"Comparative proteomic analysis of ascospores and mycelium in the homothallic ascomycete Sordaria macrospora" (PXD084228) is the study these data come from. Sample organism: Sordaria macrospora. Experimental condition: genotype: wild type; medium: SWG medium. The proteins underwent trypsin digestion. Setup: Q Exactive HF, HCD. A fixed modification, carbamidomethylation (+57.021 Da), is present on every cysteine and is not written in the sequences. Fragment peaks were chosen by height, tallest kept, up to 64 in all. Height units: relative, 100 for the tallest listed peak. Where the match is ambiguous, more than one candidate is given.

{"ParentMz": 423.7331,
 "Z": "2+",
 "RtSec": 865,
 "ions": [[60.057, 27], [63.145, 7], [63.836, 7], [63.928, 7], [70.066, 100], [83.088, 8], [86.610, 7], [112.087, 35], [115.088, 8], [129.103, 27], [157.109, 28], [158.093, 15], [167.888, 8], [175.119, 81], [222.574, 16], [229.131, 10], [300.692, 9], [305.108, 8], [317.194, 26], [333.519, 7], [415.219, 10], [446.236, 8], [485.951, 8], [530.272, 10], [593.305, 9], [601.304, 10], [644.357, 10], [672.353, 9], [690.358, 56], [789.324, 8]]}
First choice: RPFEAAR
Est. probability: 99%
Could also be: nothing close
Mods: none
Chemical formula: C37H59N13O10
Theoretical neutral mass: 845.4508 Da
Explained intensity: 72%
Residues whose order the peaks leave open: none
Annotation:
70.066 immonium P
112.087 immonium R-NH3
157.109 y1-H2O
158.093 y1-NH3
175.119 y1
229.131 y2-NH3
317.194 y3
415.219 parent-NH3++
446.236 y4
530.272 b4
593.305 y5
601.304 b5
644.357 a6
672.353 b6
690.358 y6